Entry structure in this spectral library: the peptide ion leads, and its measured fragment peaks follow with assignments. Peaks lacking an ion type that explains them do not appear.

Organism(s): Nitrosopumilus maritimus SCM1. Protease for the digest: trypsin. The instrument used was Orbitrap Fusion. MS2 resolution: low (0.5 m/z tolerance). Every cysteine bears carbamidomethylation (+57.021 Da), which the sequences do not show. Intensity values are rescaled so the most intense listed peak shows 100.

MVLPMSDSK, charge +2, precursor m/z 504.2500
129.15 20 y1-H2O
147.15 11 y1
203.23 91 a2
231.18 73 b2
234.20 22 y2
332.72 19 y6^2
389.30 10 y7^2
436.30 12 y4
567.35 13 y5
664.40 100 y6
665.34 35 y6 iso1
777.46 43 y7
778.45 25 y7 iso1
Confidence: very strong, 99%

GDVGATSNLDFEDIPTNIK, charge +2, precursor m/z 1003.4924
147.11 8 y1
301.16 10 a4
329.14 10 b4
374.28 8 y3
400.21 10 b5
483.28 7 b6-H2O
501.30 14 b6
555.35 12 y5-NH3
572.38 100 y5
573.40 31 y5 iso1
685.43 20 y6 or b8-NH3
800.45 9 y7
815.41 9 b9
929.55 29 y8
1076.68 21 y9
1077.58 10 b11
1191.64 27 y10
1192.59 20 y10 iso1
1304.77 17 y11
1305.65 16 y11 iso1
1418.78 12 y12
1505.83 12 y13
1506.76 10 y13 iso1
1606.85 11 y14
Confidence: very strong, 99%